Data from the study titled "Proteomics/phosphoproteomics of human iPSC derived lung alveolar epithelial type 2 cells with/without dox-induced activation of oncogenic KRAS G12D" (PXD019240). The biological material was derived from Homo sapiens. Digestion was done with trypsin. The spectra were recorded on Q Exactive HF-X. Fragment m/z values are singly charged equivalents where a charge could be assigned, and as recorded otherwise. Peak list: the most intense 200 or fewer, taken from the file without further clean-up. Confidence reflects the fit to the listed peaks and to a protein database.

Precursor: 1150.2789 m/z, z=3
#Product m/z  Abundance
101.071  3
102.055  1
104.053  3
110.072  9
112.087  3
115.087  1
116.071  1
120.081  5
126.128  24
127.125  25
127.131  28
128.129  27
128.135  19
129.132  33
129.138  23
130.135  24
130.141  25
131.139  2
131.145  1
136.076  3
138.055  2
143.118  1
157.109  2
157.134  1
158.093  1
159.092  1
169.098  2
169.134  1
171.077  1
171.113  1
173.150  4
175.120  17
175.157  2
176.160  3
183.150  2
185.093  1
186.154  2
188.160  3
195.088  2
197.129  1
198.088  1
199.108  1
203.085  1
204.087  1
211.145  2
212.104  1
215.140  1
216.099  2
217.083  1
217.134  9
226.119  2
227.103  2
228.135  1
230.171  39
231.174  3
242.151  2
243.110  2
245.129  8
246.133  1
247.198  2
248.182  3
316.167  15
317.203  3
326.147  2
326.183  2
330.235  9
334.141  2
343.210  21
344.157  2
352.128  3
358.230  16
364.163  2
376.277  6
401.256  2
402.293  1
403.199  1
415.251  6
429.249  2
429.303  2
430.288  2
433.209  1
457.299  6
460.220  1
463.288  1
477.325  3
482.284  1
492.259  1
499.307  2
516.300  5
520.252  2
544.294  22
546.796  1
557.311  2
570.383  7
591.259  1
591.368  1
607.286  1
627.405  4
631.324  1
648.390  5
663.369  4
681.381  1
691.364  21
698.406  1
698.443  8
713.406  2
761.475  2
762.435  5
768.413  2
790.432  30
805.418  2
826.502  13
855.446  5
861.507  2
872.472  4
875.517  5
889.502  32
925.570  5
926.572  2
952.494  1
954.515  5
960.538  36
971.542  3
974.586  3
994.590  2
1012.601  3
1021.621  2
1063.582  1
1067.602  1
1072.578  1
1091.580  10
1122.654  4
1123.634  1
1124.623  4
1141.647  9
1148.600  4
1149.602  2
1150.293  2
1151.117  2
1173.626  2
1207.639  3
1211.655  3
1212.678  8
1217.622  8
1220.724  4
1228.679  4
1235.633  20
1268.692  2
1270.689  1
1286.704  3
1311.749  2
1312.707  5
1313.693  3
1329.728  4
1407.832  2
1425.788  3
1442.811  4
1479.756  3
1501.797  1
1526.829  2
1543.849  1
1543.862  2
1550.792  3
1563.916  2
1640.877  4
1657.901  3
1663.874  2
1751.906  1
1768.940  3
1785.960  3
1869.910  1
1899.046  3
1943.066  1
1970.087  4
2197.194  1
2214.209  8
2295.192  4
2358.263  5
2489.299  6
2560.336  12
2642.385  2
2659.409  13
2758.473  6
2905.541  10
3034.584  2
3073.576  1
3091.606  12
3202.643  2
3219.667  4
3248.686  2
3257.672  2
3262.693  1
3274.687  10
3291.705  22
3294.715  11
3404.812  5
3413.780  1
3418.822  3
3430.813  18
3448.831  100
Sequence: (tmt)-QGEFVVAMGSPFALQNTITSGIVSSAQRPAR
Assignment confidence: very high, 99%
Formula: C148[13C]4H247N42[15N]O46S; Theoretical neutral mass: 3447.8136 Da; Error: +0.4 ppm; Backbone bonds with an ion: 25 of 30; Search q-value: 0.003; Protein: Serine protease HTRA2, mitochondrial (HTRA2, O43464); Position in protein: 253-283; Order not fixed by the main ion series: P11-F12, G21-I22, A26-Q27, P29-A30
Labelled peaks: 101.071 -> imm Q, 102.055 -> imm E, 104.053 -> imm M, 112.087 -> imm R-NH3, 120.081 -> imm F, 126.128 -> reporter ion, 127.125 -> reporter ion, 127.131 -> reporter ion, 128.129 -> reporter ion, 128.135 -> reporter ion, 129.132 -> reporter ion, 129.138 -> reporter ion, 130.135 -> reporter ion, 130.141 -> reporter ion, 131.139 -> reporter ion, 131.145 -> reporter ion, 143.118 -> int(VA-CO), 157.109 -> y1-H2O, 158.093 -> y1-NH3, 169.098 -> int(PA), 171.113 -> int(VA), 175.120 -> y1, 185.093 -> int(SP), 197.129 -> int(TI-H2O), 198.088 -> int(NT-H2O), 203.085 -> int(AM), 215.140 -> int(TI), 216.099 -> int(NT), 217.134 -> int(PF-CO), 230.171 -> tag ion, 231.174 -> tag ion isotope, 242.151 -> int(LQ), 243.110 -> int(QN), 245.129 -> int(PF), 246.133 -> int(PF) isotope, 316.167 -> int(PFA), 326.147 -> int(QNT-H2O), 326.183 -> y3-NH3, 330.235 -> a1, 334.141 -> int(GEF), 343.210 -> y3, 344.157 -> int(QNT), 358.230 -> b1, 403.199 -> int(SPFA), 415.251 -> b2, 429.249 -> int(PFAL), 433.209 -> int(GEFV), 482.284 -> y4-NH3, 499.307 -> y4, 516.300 -> a3, 544.294 -> b3, 557.311 -> int(PFALQ), 663.369 -> a4, 681.381 -> y6-NH3, 691.364 -> b4, 698.406 -> y6, 762.435 -> a5, 768.413 -> y7-NH3, 790.432 -> b5, 855.446 -> y8-NH3, 861.507 -> a6, 872.472 -> y8, 889.502 -> b6, 954.515 -> y9-NH3, 960.538 -> b7, 971.542 -> y9, 1063.582 -> a8, 1067.602 -> y10-NH3, 1091.580 -> b8, 1123.634 -> y11-H2O, 1124.623 -> y11-NH3, 1141.647 -> y11, 1148.600 -> b9, 1149.602 -> b9 isotope, 1207.639 -> a10, 1211.655 -> y12-NH3, 1217.622 -> b10-H2O, 1228.679 -> y12, 1235.633 -> b10, 1312.707 -> y13-NH3, 1329.728 -> y13, 1425.788 -> y14-NH3, 1442.811 -> y14, 1479.756 -> b12, 1526.829 -> y15-NH3, 1543.862 -> y15, 1550.792 -> b13, 1640.877 -> y16-NH3, 1657.901 -> y16, 1663.874 -> b14, 1768.940 -> y17-NH3, 1785.960 -> y17, 1899.046 -> y18, 1970.087 -> y19, 2197.194 -> y21-NH3, 2214.209 -> y21, 2358.263 -> y23, 2489.299 -> y24, 2560.336 -> y25, 2642.385 -> y26-NH3, 2659.409 -> y26, 2758.473 -> y27, 2905.541 -> y28, 3034.584 -> y29, 3073.576 -> y30-H2O, 3091.606 -> y30, 3257.672 -> b30-NH3, 3448.831 -> parent